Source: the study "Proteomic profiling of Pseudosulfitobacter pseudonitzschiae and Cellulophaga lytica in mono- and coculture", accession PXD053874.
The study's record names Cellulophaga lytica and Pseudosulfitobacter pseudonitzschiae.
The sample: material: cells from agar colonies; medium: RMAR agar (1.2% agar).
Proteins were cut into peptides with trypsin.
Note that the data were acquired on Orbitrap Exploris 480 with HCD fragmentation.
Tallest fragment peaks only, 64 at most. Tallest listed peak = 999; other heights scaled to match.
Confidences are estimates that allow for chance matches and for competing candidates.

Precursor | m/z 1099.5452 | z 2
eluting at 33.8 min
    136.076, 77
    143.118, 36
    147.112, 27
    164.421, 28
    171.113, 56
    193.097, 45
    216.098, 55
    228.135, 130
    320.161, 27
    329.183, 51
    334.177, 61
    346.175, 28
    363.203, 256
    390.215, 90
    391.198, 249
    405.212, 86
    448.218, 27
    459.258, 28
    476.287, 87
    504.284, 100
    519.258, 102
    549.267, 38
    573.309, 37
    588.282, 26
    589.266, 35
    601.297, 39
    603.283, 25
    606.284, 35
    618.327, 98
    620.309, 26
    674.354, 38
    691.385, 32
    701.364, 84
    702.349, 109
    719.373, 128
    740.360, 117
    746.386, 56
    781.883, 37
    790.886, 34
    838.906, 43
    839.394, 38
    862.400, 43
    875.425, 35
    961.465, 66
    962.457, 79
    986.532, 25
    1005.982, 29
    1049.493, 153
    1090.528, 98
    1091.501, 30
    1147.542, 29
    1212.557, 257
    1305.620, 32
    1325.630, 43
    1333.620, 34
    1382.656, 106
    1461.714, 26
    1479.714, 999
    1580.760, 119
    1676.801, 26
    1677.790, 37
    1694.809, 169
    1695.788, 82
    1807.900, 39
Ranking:
1. AVGYINTPGIYSSEQVEGWK (0.99)
Mods: none
Elemental formula: C100H148N24O32
Calculated mass: 2197.0691 Da
Precursor mass error: +3.0 ppm
Matched intensity: 84%
Backbone bonds with an ion: 17 of 19
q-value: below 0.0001
Order not shown by the fragments: A1-V2, G18-W19
Fragment matches: 136.076 = immonium Y | 143.118 = a2 | 147.112 = y1 | 171.113 = b2 | 216.098 = int. NT | 228.135 = b3 | 320.161 = int. VGY | 329.183 = int. INT | 334.177 = int. GYI | 363.203 = a4 | 390.215 = y3 | 391.198 = b4 | 448.218 = int. GYIN | 476.287 = a5 | 504.284 = b5 | 519.258 = y4 | 601.297 = b6-NH3 | 618.327 = b6 | 701.364 = b7-H2O | 702.349 = b7-NH3 | 719.373 = b7 | 740.360 = y13²⁺ | 746.386 = y6 | 781.883 = y14-H2O²⁺ | 790.886 = y14²⁺ | 838.906 = y15-H2O²⁺ | 839.394 = y15-NH3²⁺ | 875.425 = y7 | 962.457 = y8 | 986.532 = b10 | 1005.982 = y18-NH3²⁺ | 1049.493 = y9 | 1090.528 = precursor-H2O²⁺ | 1212.557 = y10 | 1325.630 = y11 | 1382.656 = y12 | 1461.714 = y13-H2O | 1479.714 = y13 | 1580.760 = b15 | 1676.801 = y15-H2O | 1677.790 = y15-NH3 | 1694.809 = y15 | 1807.900 = y16